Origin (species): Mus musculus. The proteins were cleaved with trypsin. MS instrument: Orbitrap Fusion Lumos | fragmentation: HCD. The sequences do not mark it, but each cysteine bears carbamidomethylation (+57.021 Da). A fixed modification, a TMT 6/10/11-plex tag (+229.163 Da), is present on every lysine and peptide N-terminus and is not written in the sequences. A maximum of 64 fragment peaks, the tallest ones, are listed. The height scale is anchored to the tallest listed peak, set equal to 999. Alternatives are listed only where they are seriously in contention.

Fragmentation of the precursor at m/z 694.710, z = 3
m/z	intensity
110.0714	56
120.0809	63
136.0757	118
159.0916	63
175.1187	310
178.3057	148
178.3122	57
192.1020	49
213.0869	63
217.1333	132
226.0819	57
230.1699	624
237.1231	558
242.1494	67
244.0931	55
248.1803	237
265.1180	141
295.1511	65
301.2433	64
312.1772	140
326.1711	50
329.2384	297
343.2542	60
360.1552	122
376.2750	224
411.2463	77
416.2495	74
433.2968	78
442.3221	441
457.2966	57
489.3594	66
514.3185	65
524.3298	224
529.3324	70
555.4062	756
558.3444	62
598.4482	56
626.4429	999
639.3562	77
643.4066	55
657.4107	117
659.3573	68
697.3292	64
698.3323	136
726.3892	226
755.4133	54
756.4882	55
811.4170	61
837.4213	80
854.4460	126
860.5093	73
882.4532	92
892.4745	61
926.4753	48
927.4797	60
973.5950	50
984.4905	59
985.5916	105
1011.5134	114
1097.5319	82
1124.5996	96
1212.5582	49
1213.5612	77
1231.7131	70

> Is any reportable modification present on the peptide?
No, none to report.

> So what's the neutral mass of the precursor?
Computed: 2081.108 Da. Method: (m/z − 1.00728) × 3.

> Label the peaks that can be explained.
ion	m/z
immonium H	110.0714
immonium F	120.0809
y1	175.1187
internal NE-H2O	226.0819
whole tag	230.1699
internal NE	244.0931
y2-NH3	295.1511
a1	301.2433
y2	312.1772
b1	329.2384
internal PFD	360.1552
y3	411.2463
b2	442.3221
y4	524.3298
b3	555.4062
a4	598.4482
b4	626.4429
y5	639.3562
y6	726.3892
y7-NH3	837.4213
y7	854.4460
b7	985.5916
y9	1097.5319
y10	1212.5582

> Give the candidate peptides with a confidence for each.
VILAPFDNEQSDLVHR [99%]